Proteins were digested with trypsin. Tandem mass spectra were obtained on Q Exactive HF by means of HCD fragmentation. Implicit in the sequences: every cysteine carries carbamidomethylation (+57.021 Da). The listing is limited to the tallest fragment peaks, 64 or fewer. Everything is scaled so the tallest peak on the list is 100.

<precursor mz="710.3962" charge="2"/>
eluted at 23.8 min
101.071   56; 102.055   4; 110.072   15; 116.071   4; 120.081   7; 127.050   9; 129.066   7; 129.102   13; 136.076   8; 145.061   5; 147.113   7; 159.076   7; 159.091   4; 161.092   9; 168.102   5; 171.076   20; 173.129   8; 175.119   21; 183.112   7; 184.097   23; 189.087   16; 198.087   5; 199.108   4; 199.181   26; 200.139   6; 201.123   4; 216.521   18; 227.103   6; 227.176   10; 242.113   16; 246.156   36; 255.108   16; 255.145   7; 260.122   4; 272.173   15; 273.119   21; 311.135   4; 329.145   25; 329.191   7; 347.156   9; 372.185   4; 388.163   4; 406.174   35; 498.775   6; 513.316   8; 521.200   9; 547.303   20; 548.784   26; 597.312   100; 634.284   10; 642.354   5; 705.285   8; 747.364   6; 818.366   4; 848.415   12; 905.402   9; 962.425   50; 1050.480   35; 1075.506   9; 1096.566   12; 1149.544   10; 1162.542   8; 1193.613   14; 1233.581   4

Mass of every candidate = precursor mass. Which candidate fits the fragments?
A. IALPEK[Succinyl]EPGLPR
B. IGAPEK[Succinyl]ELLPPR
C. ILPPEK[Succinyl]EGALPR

Answer: C

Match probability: 99%
Fragment ions:
y1: 175.119
y2: 272.173
y5: 513.316
y6: 642.354
y9: 1096.566
y9++: 548.784
y10: 1193.613
y10++: 597.312
b2: 227.176
y2-NH3: 255.145
a2: 199.181
imm(E): 102.055